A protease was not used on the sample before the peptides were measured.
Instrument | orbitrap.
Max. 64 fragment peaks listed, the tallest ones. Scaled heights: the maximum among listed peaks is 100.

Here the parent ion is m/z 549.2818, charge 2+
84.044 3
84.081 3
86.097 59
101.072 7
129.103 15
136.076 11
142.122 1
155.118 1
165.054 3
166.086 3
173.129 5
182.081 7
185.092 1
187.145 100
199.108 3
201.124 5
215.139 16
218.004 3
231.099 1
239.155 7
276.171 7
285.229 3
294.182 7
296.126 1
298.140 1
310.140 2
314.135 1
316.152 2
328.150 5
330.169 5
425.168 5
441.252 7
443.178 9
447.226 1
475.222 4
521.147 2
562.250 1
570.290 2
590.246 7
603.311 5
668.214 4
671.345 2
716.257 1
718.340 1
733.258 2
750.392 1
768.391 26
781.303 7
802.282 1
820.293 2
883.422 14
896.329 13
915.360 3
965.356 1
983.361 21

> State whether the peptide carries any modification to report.
None to report.

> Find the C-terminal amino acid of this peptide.
Phenylalanine (F)

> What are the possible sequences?
TIDPTEFKF
ID confidence: secure
Next best: none in contention

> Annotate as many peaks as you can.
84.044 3 immonium E-H2O
84.081 3 immonium K-NH3
86.097 59 immonium L/I
101.072 7 n/a
129.103 15 n/a
136.076 11 n/a
142.122 1 n/a
155.118 1 n/a
165.054 3 n/a
166.086 3 y1
173.129 5 n/a
182.081 7 n/a
185.092 1 n/a
187.145 100 a2
199.108 3 int PT
201.124 5 n/a
215.139 16 b2
218.004 3 n/a
231.099 1 int TE
239.155 7 n/a
276.171 7 y2-H2O
285.229 3 n/a
294.182 7 y2
296.126 1 int DPT-H2O
298.140 1 n/a
310.140 2 int PTE-H2O
314.135 1 int DPT
316.152 2 n/a
328.150 5 int PTE
330.169 5 b3
425.168 5 n/a
441.252 7 y3
443.178 9 int DPTE
447.226 1 n/a
475.222 4 int PTEF
521.147 2 n/a
562.250 1 n/a
570.290 2 y4
590.246 7 n/a
603.311 5 int PTEFK
668.214 4 n/a
671.345 2 y5
716.257 1 n/a
718.340 1 n/a
733.258 2 n/a
750.392 1 y6-H2O
768.391 26 y6
781.303 7 n/a
802.282 1 n/a
820.293 2 n/a
883.422 14 y7
896.329 13 n/a
915.360 3 n/a
965.356 1 n/a
983.361 21 n/a

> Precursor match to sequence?
Theory gives m/z 549.2793; the error is then +4.5 ppm.

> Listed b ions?
b2 and b3.